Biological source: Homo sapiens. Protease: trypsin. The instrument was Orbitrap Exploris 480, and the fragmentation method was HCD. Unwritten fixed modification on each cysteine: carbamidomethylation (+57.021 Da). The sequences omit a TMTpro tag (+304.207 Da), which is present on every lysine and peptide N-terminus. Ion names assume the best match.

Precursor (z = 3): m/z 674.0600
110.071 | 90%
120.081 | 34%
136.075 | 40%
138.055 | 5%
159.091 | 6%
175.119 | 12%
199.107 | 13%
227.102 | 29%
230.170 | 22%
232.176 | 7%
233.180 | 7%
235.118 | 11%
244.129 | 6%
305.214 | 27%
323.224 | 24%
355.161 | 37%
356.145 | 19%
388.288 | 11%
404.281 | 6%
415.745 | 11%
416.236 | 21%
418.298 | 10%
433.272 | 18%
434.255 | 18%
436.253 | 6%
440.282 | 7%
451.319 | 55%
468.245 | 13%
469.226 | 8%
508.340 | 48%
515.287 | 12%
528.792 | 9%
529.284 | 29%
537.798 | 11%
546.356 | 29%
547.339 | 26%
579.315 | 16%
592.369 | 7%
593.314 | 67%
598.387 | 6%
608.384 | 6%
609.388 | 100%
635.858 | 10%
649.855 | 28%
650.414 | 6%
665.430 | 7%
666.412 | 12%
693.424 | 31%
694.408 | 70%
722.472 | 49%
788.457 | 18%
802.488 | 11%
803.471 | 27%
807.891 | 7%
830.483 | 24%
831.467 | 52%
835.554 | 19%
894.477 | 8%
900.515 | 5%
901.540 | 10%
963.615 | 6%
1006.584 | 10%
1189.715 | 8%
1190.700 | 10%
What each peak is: {"y1": 451.319, "y2": 508.340, "y3": 609.388, "y4": 722.472, "y5": 835.554, "y6": 963.615, "y8": 1189.715, "b1": 434.255, "b2": 547.339, "b3": 694.408, "b4": 831.467, "b4^2+": 416.236, "b6^2+": 529.284, "b7^2+": 593.314, "b8^2+": 649.855, "a3": 666.412, "a4": 803.471, "int(PE-CO)": 199.107, "int(PE)": 227.102, "int(HP)": 235.118, "int(PEQ)": 355.161, "int(PEQL)": 468.245, "imm H": 110.071, "imm F": 120.081, "whole tag": 305.214}
Putative IDs:
* Q(deam)LFHPEQLITGK, leaning, 75%
* Q(deam)IFHPEQLITGK, doubtful, 20%
The I/L forms fit the peaks equally well.